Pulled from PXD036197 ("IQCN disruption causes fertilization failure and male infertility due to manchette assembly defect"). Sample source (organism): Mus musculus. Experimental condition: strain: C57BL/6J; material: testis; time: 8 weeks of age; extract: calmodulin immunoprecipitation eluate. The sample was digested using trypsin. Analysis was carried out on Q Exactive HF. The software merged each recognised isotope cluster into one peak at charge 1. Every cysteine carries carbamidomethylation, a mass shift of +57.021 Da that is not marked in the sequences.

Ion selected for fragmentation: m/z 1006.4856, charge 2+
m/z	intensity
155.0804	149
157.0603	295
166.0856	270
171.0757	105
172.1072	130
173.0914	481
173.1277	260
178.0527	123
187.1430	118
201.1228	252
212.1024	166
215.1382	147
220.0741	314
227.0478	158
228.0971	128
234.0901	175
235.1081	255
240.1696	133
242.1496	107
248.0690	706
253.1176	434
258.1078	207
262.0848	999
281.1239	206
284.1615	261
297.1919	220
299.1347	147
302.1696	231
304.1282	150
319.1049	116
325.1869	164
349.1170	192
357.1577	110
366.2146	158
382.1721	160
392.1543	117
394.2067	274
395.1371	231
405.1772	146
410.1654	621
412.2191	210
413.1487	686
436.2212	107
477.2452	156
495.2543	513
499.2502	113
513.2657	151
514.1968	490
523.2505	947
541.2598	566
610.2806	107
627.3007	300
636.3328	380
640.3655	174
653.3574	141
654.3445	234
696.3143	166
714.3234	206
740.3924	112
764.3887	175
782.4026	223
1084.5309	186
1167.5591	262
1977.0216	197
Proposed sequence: ESGPGILQSSQTLSLTCSF
Chance of being right: 99%
Lower-ranked matches: none close
PTMs: only the fixed ones
Error: -0.1 ppm
Matched intensity: 44%
Cleavages seen: 8 of 18
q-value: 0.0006
Protein's organism: Mus musculus
Residues the ladder does not order: E1-I6, S9-Q11, T12-L15
Assignments:
155.0804	149	unassigned
157.0603	295	unassigned
166.0856	270	y1
171.0757	105	unassigned
172.1072	130	unassigned
173.0914	481	unassigned
173.1277	260	unassigned
178.0527	123	unassigned
187.1430	118	unassigned
201.1228	252	unassigned
212.1024	166	internal GPG
215.1382	147	unassigned
220.0741	314	unassigned
227.0478	158	unassigned
228.0971	128	unassigned
234.0901	175	unassigned
235.1081	255	y2-H2O
240.1696	133	unassigned
242.1496	107	unassigned
248.0690	706	unassigned
253.1176	434	y2
258.1078	207	unassigned
262.0848	999	unassigned
281.1239	206	unassigned
284.1615	261	internal TLS-H2O
297.1919	220	unassigned
299.1347	147	internal SGPG
302.1696	231	internal TLS
304.1282	150	unassigned
319.1049	116	unassigned
325.1869	164	internal GPGI
349.1170	192	internal TCS
357.1577	110	unassigned
366.2146	158	unassigned
382.1721	160	unassigned
392.1543	117	unassigned
394.2067	274	unassigned
395.1371	231	y3-H2O
405.1772	146	unassigned
410.1654	621	b5-H2O
412.2191	210	unassigned
413.1487	686	y3
436.2212	107	unassigned
477.2452	156	unassigned
495.2543	513	unassigned
499.2502	113	unassigned
513.2657	151	a6
514.1968	490	y4
523.2505	947	b6-H2O
541.2598	566	b6
610.2806	107	unassigned
627.3007	300	unassigned
636.3328	380	b7-H2O
640.3655	174	unassigned
653.3574	141	unassigned
654.3445	234	b7
696.3143	166	unassigned
714.3234	206	unassigned
740.3924	112	unassigned
764.3887	175	b8-H2O
782.4026	223	b8
1084.5309	186	b11
1167.5591	262	b12-H2O
1977.0216	197	unassigned